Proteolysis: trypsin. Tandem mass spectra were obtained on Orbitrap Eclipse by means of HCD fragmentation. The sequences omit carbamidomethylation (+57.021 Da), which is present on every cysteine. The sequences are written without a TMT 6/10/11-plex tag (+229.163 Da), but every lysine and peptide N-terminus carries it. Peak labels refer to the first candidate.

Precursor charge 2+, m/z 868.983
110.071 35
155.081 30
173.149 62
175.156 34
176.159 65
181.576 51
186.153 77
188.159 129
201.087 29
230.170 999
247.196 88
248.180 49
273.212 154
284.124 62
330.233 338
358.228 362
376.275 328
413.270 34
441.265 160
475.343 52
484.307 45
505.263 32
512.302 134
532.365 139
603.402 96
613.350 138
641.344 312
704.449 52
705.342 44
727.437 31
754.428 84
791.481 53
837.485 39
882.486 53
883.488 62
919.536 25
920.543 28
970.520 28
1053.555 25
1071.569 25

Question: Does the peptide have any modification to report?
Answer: Yes. On the peptide: oxidation on M2.

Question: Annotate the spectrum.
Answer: 376.275 (y1 +K), 475.343 (y2 +V), 532.365 (y3 +G), 603.402 (y4 +A), 704.449 (y5 +T), 791.481 (y6 +S), 919.536 (y7 +Q), 358.228 (b1 +Q), 505.263 (b2 +M[+15.9949]), 705.342 (b4 +AE), 441.265 (b2-CH4SO), 512.302 (b3-CH4SO), 641.344 (b4-CH4SO), 754.428 (b5-CH4SO), 882.486 (b6-CH4SO), 330.233 (a1), 230.170 (cleaved tag), 920.543 (y7 isotope)

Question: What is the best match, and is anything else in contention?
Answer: QM[+15.9949]AEIQSTAGVK (confidence 0.99)

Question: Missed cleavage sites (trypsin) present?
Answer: Missed sites: 0.

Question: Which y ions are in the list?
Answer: y1, y2, y3, y4, y5, y6 and y7.

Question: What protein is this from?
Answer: Neurexin-1 (Nrxn1, Q9CS84), residues 665 to 676.